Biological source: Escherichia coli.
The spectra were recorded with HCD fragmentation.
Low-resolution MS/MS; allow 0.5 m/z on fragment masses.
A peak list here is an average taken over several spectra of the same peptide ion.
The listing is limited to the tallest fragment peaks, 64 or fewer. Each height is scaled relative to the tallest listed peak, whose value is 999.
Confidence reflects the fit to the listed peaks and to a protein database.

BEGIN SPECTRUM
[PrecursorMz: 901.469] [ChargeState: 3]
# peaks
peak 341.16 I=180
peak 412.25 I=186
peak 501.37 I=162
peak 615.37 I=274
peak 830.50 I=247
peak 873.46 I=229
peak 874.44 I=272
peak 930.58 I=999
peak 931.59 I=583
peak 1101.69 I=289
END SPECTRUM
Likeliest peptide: SASALVC[Carbamidomethyl]LAPGSEETEAVTTIDLLVR
Est. probability: 60%
Other possibilities: something unlisted - 40%
Labelled peaks: {"b5-H2O": 412.25, "a6": 501.37, "y5": 615.37, "b9": 873.46, "y8": 930.58, "y8 isotope": 931.59}